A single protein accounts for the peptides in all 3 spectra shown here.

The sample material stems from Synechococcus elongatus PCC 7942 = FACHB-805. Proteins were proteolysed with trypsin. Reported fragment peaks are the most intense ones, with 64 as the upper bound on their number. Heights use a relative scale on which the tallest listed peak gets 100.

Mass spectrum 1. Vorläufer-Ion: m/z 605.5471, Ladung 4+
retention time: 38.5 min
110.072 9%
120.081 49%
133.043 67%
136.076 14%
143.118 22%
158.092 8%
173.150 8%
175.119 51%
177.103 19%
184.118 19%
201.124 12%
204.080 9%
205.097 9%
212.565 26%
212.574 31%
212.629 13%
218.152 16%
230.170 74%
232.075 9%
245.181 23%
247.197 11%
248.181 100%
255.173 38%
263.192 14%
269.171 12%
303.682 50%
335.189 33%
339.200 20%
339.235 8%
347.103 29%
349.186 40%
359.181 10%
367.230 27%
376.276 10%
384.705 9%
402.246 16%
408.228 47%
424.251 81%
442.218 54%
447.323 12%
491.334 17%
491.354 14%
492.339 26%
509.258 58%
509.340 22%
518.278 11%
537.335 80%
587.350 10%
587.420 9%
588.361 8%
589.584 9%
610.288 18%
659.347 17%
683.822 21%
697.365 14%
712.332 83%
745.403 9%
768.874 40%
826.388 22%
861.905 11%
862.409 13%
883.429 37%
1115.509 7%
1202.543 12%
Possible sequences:
1. (tmt)-HGLC(cam)ADLGFSDSDRQENIR, probability 0.99
What each peak is: imm. H (110.072), imm. F (120.081), imm. C(cam) (133.043), y1-17 (158.092), y1 (175.119), int. GF-28 (177.103), b1(2+) (184.118), int. C(cam)A-28 (204.080), int. GF (205.097), b2(2+) (212.629), whole tag (230.170), int. C(cam)A (232.075), b3(2+) (269.171), a1 (339.235), int. C(cam)AD (347.103), b4(2+) (349.186), b1 (367.230), b5(2+) (384.705), y3 (402.246), y6(2+) (408.228), b2 (424.251), b6(2+) (442.218), y8(2+) (509.258), a3 (509.340), b3 (537.335), y10(2+) (610.288), y5 (659.347), y11(2+) (683.822), b4 (697.365), y12(2+) (712.332), y13(2+) (768.874), y14(2+) (826.388), y15(2+) (861.905), y15(2+) 13C (862.409), b6 (883.429), y9-17 (1115.509), y10-17 (1202.543)

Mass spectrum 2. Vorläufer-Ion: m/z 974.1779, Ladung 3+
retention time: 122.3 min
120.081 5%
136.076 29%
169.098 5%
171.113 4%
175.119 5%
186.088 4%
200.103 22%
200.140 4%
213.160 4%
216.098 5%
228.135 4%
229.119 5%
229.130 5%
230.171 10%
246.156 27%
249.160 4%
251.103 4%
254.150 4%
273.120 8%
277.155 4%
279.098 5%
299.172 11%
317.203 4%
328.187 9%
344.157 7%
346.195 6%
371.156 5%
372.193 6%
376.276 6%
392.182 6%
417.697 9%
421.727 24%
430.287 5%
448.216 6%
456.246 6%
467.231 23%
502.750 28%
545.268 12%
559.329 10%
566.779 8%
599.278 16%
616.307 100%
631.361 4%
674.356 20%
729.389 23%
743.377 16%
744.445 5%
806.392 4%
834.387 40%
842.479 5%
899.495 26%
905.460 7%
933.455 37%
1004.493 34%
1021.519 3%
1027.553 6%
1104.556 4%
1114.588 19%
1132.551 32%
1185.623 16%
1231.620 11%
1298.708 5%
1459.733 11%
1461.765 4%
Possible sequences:
1. (tmt)-SLEDC(cam)VAQVLDYLASQGIIPASDRA, probability 0.90
What each peak is: imm. Y (136.076), int. PA (169.098), int. VA (171.113), int. QG (186.088), int. AQ (200.103), int. QV-28 (200.140), int. VL (213.160), y4-17(2+) (216.098), int. QV (228.135), int. LD (229.119), y2-17 (229.130), whole tag (230.171), y2 (246.156), int. YL-28 (249.160), int. DY-28 (251.103), int. SQG (273.120), int. YL (277.155), int. DY (279.098), int. VAQ (299.172), b1 (317.203), int. VLD (328.187), y3-17 (344.157), int. PASD (371.156), int. LDY (392.182), b2 (430.287), y4 (448.216), int. QVLD (456.246), b3 (559.329), y6-17 (599.278), y6 (616.307), b4 (674.356), y7 (729.389), a5 (806.392), b5 (834.387), y8 (842.479), y9 (899.495), a6 (905.460), b6 (933.455), b7 (1004.493), y10 (1027.553), a8 (1104.556), y11 (1114.588), b8 (1132.551), y12 (1185.623), b9 (1231.620), y13 (1298.708), b11 (1459.733), y14 (1461.765)

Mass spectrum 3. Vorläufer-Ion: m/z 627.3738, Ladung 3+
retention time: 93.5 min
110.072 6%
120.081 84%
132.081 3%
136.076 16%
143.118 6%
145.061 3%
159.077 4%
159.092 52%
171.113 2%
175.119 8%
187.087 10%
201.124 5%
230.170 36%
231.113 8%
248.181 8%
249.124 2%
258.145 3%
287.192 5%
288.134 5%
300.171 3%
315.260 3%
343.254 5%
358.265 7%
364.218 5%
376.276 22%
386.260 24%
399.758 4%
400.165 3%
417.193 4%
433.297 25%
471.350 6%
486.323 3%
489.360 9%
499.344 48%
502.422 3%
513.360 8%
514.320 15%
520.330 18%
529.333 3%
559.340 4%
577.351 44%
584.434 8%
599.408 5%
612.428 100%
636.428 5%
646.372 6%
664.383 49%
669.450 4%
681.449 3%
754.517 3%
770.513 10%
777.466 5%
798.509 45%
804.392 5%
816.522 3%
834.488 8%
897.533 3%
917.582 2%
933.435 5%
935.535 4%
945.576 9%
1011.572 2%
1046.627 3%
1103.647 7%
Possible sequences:
1. (tmt)-GVILWFTGLSGSGK(tmt), probability 0.99
What each peak is: imm. F (120.081), int. GL-28 (143.118), int. SG (145.061), int. TG (159.077), imm. W (159.092), int. GL (171.113), int. LS (201.124), whole tag (230.170), int. FT-18 (231.113), int. FT (249.124), int. GLS (258.145), b1 (287.192), int. LW (300.171), a2 (358.265), y1 (376.276), b2 (386.260), y2 (433.297), a3 (471.350), b3 (499.344), y3 (520.330), y4-18 (559.340), y4 (577.351), a4 (584.434), b4 (612.428), y5-18 (646.372), y5 (664.383), a5 (770.513), y6 (777.466), b5 (798.509), y7 (834.488), a6 (917.582), y8 (935.535), b6 (945.576), b7 (1046.627), b8 (1103.647)

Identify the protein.
Adenylyl-sulfate kinase (cysC, Q31PQ0).

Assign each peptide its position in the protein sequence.
GVILWFTGLSGSGK (30-43), HGLCADLGFSDSDRQENIR (71-89), SLEDCVAQVLDYLASQGIIPASDRA (184-208).

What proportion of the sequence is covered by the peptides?
58 of the 208 residues, or 28%.